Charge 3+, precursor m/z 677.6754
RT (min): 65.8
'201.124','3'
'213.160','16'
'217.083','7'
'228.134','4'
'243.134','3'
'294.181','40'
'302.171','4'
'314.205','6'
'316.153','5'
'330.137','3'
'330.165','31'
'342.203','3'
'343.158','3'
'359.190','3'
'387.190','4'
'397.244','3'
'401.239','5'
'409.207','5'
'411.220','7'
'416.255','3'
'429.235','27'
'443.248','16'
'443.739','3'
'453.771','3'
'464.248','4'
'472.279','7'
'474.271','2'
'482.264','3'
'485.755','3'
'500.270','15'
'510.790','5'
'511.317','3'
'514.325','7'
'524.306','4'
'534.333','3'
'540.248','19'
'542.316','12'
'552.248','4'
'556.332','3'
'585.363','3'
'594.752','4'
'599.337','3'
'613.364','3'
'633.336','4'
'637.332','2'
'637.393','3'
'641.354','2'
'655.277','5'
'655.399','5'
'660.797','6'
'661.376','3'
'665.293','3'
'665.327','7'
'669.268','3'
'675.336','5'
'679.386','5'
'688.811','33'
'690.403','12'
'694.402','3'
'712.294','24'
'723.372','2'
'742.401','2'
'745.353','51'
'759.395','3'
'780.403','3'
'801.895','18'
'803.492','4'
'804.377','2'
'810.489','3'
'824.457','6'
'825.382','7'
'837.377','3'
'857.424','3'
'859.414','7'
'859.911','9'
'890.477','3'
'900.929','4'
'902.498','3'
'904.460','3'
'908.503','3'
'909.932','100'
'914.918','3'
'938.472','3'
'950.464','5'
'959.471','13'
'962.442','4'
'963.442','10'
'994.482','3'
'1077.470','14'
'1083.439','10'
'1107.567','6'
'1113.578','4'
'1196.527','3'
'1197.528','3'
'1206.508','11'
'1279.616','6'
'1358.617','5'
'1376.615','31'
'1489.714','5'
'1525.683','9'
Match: IVTDILGLEDHLGDMDFK (99%)
Modified residues: none
Precursor error: +0.7 ppm
Cleavages seen: 15 of 17
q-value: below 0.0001
Annotated peaks: y16²⁺ 909.932 | y13²⁺ 745.353 | y2 294.181 | y12²⁺ 688.811 | TDI internal 330.165 | y12 1376.615 | b4 429.235 | y6 712.294 | y4 540.248 | y14²⁺ 801.895 | b2 213.160 | TDIL internal 443.248 | y9 1077.470 | y17²⁺ 959.471 | b5 542.316 | y10 1206.508 | y15²⁺+i 859.911 | a5 514.325 | y7 825.382 | TD internal 217.083 | b4-H2O 411.220 | y15²⁺ 859.414 | b3 314.205 | a4 401.239 | VTD internal 316.153 | y12-H2O 1358.617 | y3 409.207 | y17-H2O²⁺ 950.464 | b6 655.399 | y5 655.277 | b5-H2O 524.306 | y10-H2O²⁺ 594.752 | y16-H2O²⁺ 900.929 | y8 962.442 | b6-H2O 637.393 | LE internal 243.134 | DIL internal 342.203 | VT internal 201.124

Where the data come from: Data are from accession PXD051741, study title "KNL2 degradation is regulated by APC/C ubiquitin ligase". The specimen is from Arabidopsis thaliana. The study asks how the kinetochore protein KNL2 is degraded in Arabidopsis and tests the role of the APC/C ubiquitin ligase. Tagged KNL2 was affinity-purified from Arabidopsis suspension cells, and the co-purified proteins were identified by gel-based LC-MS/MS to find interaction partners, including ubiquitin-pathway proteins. Sample conditions: extract: IgG bead affinity purification, in-gel tryptic digest. Protease for the digest: trypsin. Analysis was carried out on maXis.